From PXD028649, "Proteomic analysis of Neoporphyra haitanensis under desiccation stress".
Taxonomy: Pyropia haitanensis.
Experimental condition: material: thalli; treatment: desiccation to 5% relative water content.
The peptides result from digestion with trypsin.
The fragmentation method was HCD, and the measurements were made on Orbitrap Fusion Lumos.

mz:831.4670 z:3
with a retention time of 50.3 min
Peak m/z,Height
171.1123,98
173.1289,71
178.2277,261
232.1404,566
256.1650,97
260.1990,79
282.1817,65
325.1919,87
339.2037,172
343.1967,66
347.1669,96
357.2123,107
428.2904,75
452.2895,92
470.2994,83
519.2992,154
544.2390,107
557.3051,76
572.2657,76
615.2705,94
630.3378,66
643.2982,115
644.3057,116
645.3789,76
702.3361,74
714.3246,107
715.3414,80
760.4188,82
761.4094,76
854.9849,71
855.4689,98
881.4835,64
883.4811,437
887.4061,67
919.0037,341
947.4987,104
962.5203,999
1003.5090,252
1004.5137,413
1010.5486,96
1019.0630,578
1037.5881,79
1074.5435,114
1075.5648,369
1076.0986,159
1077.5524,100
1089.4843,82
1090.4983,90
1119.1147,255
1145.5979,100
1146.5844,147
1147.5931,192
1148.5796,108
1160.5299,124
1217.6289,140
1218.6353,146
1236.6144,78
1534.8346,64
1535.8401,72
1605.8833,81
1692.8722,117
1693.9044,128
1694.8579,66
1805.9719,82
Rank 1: VGVSLLSAGGSVVLTDRPVQPLN[Deamidated]GR
Confidence: 99%
Chemical formula: C108H186N32O35
Calculated monoisotopic mass: 2491.3758 Da
Intensity explained: 45%
Bonds covered: 12 of 24
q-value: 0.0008
From protein: Carbonic anhydrase (A0A075WUA8)
Neutral mass: 2491.379 Da
Residues the ladder does not order: V1-V3, G9-D16, V19-Q20, P21-L22, G24-R25
Peak identities:
y2: 232.1404
y3: 347.1669
y5: 557.3051
y8: 881.4835
y9: 1037.5881
y9++: 519.2992
y17++: 883.4811
y18++: 919.0037
y19++: 962.5203
y20++: 1019.0630
y22++: 1119.1147
b3: 256.1650
b4: 343.1967
b18++: 854.9849
y20-NH3++: 1010.5486
b4-H2O: 325.1919
int QPL: 339.2037
int GVSL: 357.2123